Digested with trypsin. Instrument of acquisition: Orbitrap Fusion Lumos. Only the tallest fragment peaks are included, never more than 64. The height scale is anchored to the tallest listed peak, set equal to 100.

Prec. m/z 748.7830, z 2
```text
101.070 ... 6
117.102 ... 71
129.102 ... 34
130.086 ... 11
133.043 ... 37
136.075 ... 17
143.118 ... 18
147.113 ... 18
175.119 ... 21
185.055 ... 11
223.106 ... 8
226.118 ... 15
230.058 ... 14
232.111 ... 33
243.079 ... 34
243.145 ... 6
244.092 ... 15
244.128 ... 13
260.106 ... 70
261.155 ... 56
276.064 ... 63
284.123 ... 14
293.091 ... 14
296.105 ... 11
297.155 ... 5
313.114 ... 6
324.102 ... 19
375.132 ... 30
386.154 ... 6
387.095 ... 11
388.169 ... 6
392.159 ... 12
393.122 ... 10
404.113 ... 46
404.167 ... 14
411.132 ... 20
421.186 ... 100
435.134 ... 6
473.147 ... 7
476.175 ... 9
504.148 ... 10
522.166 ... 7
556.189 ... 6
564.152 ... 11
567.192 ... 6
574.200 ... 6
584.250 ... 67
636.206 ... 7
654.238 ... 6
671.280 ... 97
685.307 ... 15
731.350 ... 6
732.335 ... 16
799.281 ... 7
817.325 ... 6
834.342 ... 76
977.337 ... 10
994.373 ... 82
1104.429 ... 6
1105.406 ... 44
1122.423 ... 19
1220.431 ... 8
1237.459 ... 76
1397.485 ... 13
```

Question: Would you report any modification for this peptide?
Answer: Yes, the peptide is modified: carbamidomethylation on C2, carbamidomethylation on C5 and carbamidomethylation on C9.

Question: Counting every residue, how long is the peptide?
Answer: Residue count: 11.

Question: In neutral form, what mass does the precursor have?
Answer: The m/z less the proton mass (1.00728), all multiplied by 2, is 1495.551 Da.

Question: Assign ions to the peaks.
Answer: 101.07 -> imm. Q, 129.10 -> y1-H2O, 130.09 -> y1-NH3, 133.04 -> imm. C(cam), 136.08 -> imm. Y, 147.11 -> y1, 232.11 -> a2, 243.15 -> y2-H2O, 244.09 -> int(DQ), 244.13 -> y2-NH3, 260.11 -> b2, 261.16 -> y2, 276.06 -> int(C[+57.0215]D), 296.11 -> int(C[+57.0215]Y-CO), 324.10 -> int(C[+57.0215]Y), 375.13 -> b3, 393.12 -> int(C[+57.0215]YS-H2O), 411.13 -> int(C[+57.0215]YS), 421.19 -> y3, 564.15 -> int(C[+57.0215]DQC[+57.0215]), 584.25 -> y4, 671.28 -> y5, 834.34 -> y6, 994.37 -> y7, 1104.43 -> y8-H2O, 1105.41 -> y8-NH3, 1122.42 -> y8, 1220.43 -> y9-NH3, 1237.46 -> y9, 1397.49 -> y10

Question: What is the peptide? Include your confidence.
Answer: {"VC[+57.0215]DQC[+57.0215]YSYC[+57.0215]NK": 0.99}

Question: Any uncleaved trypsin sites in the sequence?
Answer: It has none.